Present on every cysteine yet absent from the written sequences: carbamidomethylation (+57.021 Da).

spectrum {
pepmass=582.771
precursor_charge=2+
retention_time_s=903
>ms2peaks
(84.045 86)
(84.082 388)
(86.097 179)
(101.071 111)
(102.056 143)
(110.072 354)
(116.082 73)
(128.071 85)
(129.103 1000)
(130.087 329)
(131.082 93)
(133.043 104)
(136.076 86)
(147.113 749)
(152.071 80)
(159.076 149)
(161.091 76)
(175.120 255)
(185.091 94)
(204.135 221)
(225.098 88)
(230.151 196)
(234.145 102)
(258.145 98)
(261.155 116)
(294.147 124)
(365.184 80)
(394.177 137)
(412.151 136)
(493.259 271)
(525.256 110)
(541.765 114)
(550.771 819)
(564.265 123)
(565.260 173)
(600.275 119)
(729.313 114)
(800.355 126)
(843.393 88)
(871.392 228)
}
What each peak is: y1 +K (147.11), y2 +M[Oxidation] (294.15), y3 +A (365.18), y5 +EA (565.26), y9(2+) (525.26), b5 (600.28), b6 +E (729.31), b7 +A (800.36), b8 +A (871.39), y1-H2O (129.10), y1-NH3 (130.09), y2-CH4SO (230.15), y9-CH4SO(2+) (493.26), a8 (843.39), precursor-CH4SO(2+) (550.77), Imm-E-H2O (84.05), Imm-K-NH3 (84.08), Imm-E (102.06)
Possible identities:
1. DNRVDEAAM[Oxidation]K (almost certain)
Mods: oxidation on M9
Chemical formula: C45H77N15O19S
Calculated monoisotopic mass: 1163.5241 Da
Taxon: Caenorhabditis elegans
Neutral mass: 1163.527 Da
Order not shown by the fragments: N2-D5

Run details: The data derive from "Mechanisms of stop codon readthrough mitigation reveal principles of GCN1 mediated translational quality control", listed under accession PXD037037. Species listed for the study: Caenorhabditis elegans and Homo sapiens. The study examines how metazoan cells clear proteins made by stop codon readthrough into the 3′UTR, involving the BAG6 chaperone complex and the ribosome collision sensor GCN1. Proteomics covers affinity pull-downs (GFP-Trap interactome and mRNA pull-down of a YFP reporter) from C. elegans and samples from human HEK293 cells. The peptides result from digestion with trypsin. Fragmentation by HCD; spectra measured on Q Exactive HF.